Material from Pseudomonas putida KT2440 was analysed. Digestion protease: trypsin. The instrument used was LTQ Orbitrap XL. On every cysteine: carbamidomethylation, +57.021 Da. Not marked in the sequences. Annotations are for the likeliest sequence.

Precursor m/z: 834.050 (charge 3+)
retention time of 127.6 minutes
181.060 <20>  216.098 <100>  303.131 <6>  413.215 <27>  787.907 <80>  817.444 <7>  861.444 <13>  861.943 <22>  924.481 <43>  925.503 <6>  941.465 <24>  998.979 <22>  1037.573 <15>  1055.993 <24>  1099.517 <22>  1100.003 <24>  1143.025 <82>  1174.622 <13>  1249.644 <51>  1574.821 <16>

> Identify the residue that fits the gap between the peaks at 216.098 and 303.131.
The spacing of 87.033 matches serine (S), whose residue mass is 87.032.

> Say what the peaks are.
y3 +HEK 413.215
y9 924.481
y10 +I 1037.573
y11 +H 1174.622
y15 1574.821
y15^2 787.907
y16^2 +F 861.444
y17^2 +C 941.465
y18^2 +D 998.979
y19^2 +N 1055.993
y20^2 +S 1099.517
y21^2 +S 1143.025
b2 +SQ 216.098
b3 +S 303.131
y16^2 13C 861.943

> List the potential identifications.
SQSSNDCFPTAMHIAAAQAVHEK
How sure: confident, 99%
Alternatives: none found